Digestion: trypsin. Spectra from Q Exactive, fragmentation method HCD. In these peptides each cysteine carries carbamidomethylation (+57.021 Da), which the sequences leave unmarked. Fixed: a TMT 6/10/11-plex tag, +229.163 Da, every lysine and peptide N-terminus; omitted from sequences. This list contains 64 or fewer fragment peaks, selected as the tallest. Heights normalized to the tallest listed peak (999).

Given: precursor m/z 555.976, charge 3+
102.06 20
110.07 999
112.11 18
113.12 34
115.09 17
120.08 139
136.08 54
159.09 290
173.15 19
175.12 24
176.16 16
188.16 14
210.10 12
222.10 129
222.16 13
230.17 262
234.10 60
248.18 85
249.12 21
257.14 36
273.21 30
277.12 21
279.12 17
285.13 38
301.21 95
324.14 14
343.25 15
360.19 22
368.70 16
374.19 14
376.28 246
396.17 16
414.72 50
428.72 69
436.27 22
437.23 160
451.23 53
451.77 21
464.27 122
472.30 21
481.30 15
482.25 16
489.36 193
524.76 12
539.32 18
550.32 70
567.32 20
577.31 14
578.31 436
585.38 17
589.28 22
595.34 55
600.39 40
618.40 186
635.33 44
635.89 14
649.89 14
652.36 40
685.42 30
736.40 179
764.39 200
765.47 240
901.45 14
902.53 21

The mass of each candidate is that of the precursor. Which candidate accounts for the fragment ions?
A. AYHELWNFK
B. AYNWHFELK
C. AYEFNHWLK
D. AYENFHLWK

Choose B, AYNWHFELK. b and y ions that find a matching peak: 3 for A, 14 for B, 5 for C and 3 for D.

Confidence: 0.99
Peak identities:
mz,ion
376.28,y1
489.36,y2
618.40,y3
765.47,y4
902.53,y5
451.77,y5(2+)
301.21,b1
464.27,b2
578.31,b3
764.39,b4
901.45,b5
451.23,b5(2+)
524.76,b6(2+)
589.28,b7(2+)
600.39,y3-H2O
273.21,a1
436.27,a2
550.32,a3
736.40,a4
249.12,internal FE-CO
257.14,internal HF-CO
277.12,internal FE
285.13,internal HF
324.14,internal WH
102.06,immonium E
110.07,immonium H
120.08,immonium F
136.08,immonium Y
159.09,immonium W
230.17,tag ion